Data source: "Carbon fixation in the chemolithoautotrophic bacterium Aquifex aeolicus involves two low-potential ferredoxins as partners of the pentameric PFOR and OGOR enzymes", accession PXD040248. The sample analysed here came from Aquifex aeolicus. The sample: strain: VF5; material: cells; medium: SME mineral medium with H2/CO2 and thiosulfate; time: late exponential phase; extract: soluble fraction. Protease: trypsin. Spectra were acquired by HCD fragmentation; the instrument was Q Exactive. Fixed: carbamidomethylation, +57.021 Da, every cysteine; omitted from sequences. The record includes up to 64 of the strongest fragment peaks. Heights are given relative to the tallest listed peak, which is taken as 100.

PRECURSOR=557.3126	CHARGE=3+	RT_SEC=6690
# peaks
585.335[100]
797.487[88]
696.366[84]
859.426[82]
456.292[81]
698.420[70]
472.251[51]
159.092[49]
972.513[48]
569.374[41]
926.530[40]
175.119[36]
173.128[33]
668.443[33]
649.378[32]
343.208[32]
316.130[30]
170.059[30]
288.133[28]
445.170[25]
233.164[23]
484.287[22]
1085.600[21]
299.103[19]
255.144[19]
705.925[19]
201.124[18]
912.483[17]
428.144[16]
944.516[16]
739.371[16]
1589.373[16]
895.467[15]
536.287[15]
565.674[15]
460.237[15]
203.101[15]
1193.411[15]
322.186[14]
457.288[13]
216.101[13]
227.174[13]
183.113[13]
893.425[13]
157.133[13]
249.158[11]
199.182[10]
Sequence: RVVEPDYLLLEAPR
Posterior probability: 99%
Mods: none | Formula: C76H124N20O22 | Calculated mass: 1668.9199 Da | Share of listed intensity explained: 48% | From protein: Ferredoxin oxidoreductase alpha subunit (forA2, O67229) | Protein positions: 5-18 | Neutral mass: 1668.916 Da | Residues whose order the peaks leave open: R1-E4, P5-D6, A12-P13
Peak labels: [(175.119, "y1"), (199.182, "internal LL-CO"), (227.174, "internal LL"), (255.144, "y2-NH3"), (343.208, "y3"), (456.292, "a4"), (472.251, "y4"), (484.287, "b4"), (585.335, "y5"), (696.366, "b6"), (698.420, "y6"), (859.426, "b7"), (944.516, "a8"), (972.513, "b8"), (1085.600, "b9")]